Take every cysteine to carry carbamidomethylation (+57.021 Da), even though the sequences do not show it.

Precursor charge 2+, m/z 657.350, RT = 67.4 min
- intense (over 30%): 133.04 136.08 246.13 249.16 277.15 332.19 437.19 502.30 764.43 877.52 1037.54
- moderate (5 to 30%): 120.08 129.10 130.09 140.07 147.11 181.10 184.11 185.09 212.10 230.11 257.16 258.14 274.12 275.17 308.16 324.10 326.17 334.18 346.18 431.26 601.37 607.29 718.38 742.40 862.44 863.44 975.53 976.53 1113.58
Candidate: LYCIYVAVGQK
Confidence: 99%
Calculated monoisotopic mass: 1312.6849 Da; Matched intensity: 80%; Backbone bonds with an ion: 9 of 10; Measured neutral mass: 1312.685 Da
Peak assignments:
147.11 y1
275.17 y2
332.19 y3
431.26 y4
502.30 y5
601.37 y6
764.43 y7
877.52 y8
1037.54 y9
277.15 b2
437.19 b3
129.10 y1-H2O
130.09 y1-NH3
257.16 y2-H2O
258.14 y2-NH3
249.16 a2
246.13 int(CI-CO)
274.12 int(CI)
324.10 int(YC)
334.18 int(YVA)
133.04 Imm-C(cam)
136.08 Imm-Y

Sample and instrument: Peptides were generated by digestion with trypsin. Instrument of acquisition: Q Exactive HF.